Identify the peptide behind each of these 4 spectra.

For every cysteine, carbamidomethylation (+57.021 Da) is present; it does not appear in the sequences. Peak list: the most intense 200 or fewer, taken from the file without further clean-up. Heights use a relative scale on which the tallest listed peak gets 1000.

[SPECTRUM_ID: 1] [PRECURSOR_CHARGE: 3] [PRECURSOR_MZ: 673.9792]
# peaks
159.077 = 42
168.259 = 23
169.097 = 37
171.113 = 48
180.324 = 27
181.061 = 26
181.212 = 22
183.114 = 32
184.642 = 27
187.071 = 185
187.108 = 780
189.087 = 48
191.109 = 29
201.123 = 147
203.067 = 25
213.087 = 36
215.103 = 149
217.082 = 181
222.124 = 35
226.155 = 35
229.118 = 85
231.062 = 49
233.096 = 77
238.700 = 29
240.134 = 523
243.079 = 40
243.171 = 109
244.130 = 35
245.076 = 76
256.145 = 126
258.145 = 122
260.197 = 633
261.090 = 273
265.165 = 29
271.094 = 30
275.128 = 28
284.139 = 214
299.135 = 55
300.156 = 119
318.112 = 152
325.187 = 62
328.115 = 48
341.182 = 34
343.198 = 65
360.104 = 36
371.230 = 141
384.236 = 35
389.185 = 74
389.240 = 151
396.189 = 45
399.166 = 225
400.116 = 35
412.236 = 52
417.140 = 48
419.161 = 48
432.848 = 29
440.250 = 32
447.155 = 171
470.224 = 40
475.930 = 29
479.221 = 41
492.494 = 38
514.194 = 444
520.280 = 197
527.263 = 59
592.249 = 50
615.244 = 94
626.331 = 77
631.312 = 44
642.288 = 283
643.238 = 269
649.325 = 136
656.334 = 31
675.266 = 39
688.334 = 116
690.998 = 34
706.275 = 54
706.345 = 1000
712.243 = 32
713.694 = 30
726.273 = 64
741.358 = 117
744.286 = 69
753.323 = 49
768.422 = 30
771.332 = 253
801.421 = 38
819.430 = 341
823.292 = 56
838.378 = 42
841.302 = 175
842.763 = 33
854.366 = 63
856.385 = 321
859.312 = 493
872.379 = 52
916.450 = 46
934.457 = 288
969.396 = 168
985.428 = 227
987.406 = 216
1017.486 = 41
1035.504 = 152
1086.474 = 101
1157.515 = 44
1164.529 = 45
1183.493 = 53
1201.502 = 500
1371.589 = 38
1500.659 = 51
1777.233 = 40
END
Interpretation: DVKPWDDETDLGEMEKL, very high, 99%
Error: +0.7 ppm | Observed mass: 2018.916 Da
Annotation:
159.077: internal GE-CO
171.113: internal LG
187.071: internal GE
187.108: a2+
189.087: internal TD-CO
201.123: internal DL-CO
203.067: internal DD-CO
215.103: b2+
217.082: internal TD
226.155: internal KP
229.118: internal DL
231.062: internal DD
233.096: internal EM-CO
240.134: internal EK-H2O
243.079: internal EM-H2O
243.171: y2-NH3+
245.076: internal DE
256.145: internal PW-CO
258.145: internal EK
260.197: y2+
261.090: internal EM
284.139: internal PW
300.156: internal LGE
318.112: internal GEM
325.187: b3-H2O+
343.198: b3+
360.104: internal DDE
371.230: y3-H2O+
389.185: internal MEK
389.240: y3+
399.166: internal PWD
412.236: internal KPW
417.140: internal WDD
440.250: b4+
447.155: internal GEME
514.194: internal PWDD
520.280: y4+
527.263: internal KPWD
592.249: b10-H2O++
626.331: b5+
631.312: y5-H2O+
643.238: internal PWDDE
649.325: y5+
688.334: y6-H2O+
706.345: y6+
741.358: b6+
744.286: internal PWDDET
801.421: y7-H2O+
819.430: y7+
838.378: b7-H2O+
856.385: b7+
916.450: y8-H2O+
934.457: y8+
985.428: b8+
1017.486: y9-H2O+
1035.504: y9+
1086.474: b9+
1183.493: b10-H2O+
1201.502: b10+
1500.659: b13+

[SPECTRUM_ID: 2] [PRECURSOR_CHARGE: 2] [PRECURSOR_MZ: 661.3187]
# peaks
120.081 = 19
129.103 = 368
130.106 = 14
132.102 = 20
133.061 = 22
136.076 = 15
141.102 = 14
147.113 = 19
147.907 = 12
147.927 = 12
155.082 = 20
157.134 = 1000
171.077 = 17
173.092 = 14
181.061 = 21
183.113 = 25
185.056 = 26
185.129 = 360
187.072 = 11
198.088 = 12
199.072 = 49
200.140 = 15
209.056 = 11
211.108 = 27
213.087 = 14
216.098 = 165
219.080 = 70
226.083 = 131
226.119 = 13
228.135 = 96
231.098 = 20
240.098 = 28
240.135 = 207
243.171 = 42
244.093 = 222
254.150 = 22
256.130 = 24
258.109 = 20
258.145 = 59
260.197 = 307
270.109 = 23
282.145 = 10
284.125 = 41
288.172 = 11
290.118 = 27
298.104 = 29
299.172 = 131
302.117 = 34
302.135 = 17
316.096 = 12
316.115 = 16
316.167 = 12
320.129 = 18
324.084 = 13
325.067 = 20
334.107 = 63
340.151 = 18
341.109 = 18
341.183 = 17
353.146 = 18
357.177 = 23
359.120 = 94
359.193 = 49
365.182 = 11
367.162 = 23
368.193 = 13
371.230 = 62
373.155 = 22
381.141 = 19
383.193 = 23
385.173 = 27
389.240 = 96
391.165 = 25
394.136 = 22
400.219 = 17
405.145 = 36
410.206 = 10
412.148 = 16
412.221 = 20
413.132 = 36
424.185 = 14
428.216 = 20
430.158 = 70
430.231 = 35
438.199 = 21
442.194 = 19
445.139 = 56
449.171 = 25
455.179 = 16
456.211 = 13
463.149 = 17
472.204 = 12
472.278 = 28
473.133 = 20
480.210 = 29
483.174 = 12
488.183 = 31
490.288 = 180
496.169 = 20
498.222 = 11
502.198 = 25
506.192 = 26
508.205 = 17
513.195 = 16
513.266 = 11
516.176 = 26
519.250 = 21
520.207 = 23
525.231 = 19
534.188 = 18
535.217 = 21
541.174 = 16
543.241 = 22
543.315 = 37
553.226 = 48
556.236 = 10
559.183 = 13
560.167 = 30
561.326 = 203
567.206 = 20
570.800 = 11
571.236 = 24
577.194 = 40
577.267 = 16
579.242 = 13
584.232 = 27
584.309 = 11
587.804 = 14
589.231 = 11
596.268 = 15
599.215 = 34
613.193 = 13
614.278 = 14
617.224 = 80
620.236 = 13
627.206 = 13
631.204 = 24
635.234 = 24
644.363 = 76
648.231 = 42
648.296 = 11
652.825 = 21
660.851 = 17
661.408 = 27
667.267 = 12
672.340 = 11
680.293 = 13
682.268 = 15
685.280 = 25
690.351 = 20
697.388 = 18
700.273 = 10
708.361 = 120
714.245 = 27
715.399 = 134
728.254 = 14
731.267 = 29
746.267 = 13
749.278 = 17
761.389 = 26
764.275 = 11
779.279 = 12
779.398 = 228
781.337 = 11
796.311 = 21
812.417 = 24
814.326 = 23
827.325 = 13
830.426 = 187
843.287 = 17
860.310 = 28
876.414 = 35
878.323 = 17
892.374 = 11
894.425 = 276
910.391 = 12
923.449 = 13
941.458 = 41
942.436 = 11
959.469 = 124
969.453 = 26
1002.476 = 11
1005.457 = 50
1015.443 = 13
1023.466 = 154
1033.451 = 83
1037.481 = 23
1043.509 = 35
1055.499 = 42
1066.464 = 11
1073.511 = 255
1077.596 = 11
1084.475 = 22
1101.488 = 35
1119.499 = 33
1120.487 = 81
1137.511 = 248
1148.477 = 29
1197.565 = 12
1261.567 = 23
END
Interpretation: ALNEDAM[Oxidation]ATEKL, very high, 99%
Error: -0.2 ppm | Observed mass: 1320.623 Da
Annotation:
132.102: y1+
155.082: internal AT-H2O
157.134: a2+
173.092: internal AT
185.129: b2+
187.072: internal DA
200.140: internal LN-CO
213.087: internal TE-H2O
216.098: internal NE-CO
219.080: internal AM[Oxidation]
226.083: internal NE-H2O
228.135: internal LN
231.098: internal TE
240.135: internal EK-H2O
243.171: y2-NH3+
244.093: internal NE
258.145: internal EK
260.197: y2+
282.145: b3-NH3+
284.125: internal ATE-H2O
290.118: internal AM[Oxidation]A
298.104: internal EDA-H2O
299.172: b3+
302.117: internal M[Oxidation]AT-H2O
302.135: internal ATE
316.115: internal EDA
320.129: internal M[Oxidation]AT
334.107: internal DAM[Oxidation]
341.109: internal NED-H2O
341.183: internal TEK-H2O
357.177: internal LNE
359.120: internal NED
359.193: internal TEK
371.230: y3-H2O+
389.240: y3+
391.165: internal AM[Oxidation]AT
400.219: a4+
405.145: internal DAM[Oxidation]A
410.206: b4-H2O+
428.216: b4+
430.158: internal NEDA
430.231: internal ATEK
449.171: internal M[Oxidation]ATE
463.149: internal EDAM[Oxidation]
472.204: internal LNED
472.278: y4-H2O+
490.288: y4+
525.231: b5-H2O+
543.241: b5+
543.315: y5-H2O+
561.326: y5+
596.268: b6-H2O+
614.278: b6+
644.363: y6-CH4SO+
690.351: y6-H2O+
708.361: y6+
715.399: y7-CH4SO+
761.389: y7-H2O+
779.398: y7+
830.426: y8-CH4SO+
876.414: y8-H2O+
894.425: y8+
959.469: y9-CH4SO+
1005.457: y9-H2O+
1023.466: y9+
1073.511: y10-CH4SO+
1119.499: y10-H2O+
1120.487: y10-NH3+
1137.511: y10+

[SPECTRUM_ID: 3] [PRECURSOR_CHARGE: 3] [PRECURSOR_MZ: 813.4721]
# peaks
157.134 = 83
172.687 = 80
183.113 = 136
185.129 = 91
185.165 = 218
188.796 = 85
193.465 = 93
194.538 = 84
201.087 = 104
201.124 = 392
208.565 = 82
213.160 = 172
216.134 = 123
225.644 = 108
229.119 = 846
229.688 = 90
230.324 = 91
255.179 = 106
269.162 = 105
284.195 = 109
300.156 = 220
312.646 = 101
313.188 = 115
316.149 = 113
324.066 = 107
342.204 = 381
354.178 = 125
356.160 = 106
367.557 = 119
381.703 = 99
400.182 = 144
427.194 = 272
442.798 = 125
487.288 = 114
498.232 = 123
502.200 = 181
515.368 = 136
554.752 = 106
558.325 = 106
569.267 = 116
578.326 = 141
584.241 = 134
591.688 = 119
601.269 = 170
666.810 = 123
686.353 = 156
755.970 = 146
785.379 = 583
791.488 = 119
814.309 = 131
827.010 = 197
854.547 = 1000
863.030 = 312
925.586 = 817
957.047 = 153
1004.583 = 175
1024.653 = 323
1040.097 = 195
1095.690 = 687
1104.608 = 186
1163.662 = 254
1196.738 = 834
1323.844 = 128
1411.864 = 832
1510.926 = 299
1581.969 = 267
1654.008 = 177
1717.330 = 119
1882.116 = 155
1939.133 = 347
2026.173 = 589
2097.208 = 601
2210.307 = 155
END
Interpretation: IDLASGGTAAAVSKTAVAPIERVKL, very high, 99%
Error: +1.7 ppm | Observed mass: 2437.394 Da
Annotation:
157.134: internal LA-CO
185.129: internal LA
201.124: a2+
216.134: internal SK
229.119: b2+
300.156: internal DLA
313.188: internal AAAV
342.204: b3+
515.368: y4+
755.970: y14++
791.488: y15++
827.010: y16++
854.547: y7+
925.586: y8+
1004.583: y21-H2O++
1024.653: y9+
1040.097: y22-H2O++
1095.690: y10+
1196.738: y11+
1411.864: y13+
1510.926: y14+
1581.969: y15+
1882.116: y19+
1939.133: y20+
2026.173: y21+
2097.208: y22+
2210.307: y23+

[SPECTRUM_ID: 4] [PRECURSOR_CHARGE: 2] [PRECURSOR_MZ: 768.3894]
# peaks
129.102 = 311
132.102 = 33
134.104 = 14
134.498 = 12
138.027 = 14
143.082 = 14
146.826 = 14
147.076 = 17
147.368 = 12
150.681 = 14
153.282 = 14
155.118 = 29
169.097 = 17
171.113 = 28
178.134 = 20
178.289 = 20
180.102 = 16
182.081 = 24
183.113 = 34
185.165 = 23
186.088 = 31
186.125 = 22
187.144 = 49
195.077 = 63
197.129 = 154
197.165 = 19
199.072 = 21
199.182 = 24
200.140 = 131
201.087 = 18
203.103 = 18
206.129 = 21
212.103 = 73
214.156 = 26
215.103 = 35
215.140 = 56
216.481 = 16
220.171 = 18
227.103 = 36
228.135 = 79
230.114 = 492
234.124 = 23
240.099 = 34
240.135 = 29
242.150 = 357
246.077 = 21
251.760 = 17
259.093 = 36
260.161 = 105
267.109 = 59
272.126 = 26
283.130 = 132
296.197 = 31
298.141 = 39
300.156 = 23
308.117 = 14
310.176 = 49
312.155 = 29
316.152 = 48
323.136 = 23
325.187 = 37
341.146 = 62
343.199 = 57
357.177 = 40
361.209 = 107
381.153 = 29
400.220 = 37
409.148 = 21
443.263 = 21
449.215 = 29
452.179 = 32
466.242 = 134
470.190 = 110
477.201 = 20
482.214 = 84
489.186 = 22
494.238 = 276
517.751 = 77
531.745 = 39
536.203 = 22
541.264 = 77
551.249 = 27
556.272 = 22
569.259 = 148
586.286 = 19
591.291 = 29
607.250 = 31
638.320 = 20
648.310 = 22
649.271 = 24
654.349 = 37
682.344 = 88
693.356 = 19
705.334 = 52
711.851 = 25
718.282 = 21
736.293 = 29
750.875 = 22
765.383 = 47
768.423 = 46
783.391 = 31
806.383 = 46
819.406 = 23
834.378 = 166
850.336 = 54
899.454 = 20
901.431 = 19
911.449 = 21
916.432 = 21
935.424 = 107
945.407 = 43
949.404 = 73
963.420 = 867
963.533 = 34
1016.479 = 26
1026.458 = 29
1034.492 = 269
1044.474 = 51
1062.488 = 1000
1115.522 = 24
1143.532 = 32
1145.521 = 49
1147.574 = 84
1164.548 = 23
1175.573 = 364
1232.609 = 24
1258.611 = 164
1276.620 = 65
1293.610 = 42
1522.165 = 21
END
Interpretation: LNEHPGGEEVITQL, very high, 99%
Error: +1.0 ppm | Observed mass: 1534.764 Da
Annotation:
132.102: y1+
187.144: internal IT-CO
197.129: internal IT-H2O
200.140: a2+
212.103: internal PGG
215.140: internal IT
228.135: b2+
230.114: internal TQ
242.150: y2-H2O+
259.093: internal EE
260.161: y2+
267.109: internal EH
341.146: internal PGGE
343.199: y3-H2O+
357.177: b3+
361.209: y3+
381.153: internal NEH
466.242: a4+
470.190: internal PGGEE
482.214: b9++
494.238: b4+
531.745: b10++
569.259: internal PGGEEV
591.291: b5+
648.310: b6+
705.334: b7+
711.851: y13++
806.383: a8+
834.378: b8+
935.424: a9+
945.407: b9-H2O+
963.420: b9+
1034.492: a10+
1044.474: b10-H2O+
1062.488: b10+
1147.574: a11+
1175.573: b11+
1258.611: b12-H2O+
1276.620: b12+

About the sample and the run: The biological material was derived from Caenorhabditis elegans. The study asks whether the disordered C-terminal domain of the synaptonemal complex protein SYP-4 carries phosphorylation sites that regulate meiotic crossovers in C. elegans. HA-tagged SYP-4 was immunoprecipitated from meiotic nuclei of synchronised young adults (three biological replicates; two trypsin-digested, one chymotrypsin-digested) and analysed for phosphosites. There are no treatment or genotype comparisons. Meiotic nuclei isolated from young adults; anti-HA immunoprecipitation of SYP-4::HA, SDS-PAGE, in-gel trypsin or chymotrypsin digestion; nanoLC C18 (HSS T3) coupled to Orbitrap Fusion Lumos, positive mode, data-dependent MS/MS; Mascot search with phospho (STY). Protease for the digest: chymotrypsin.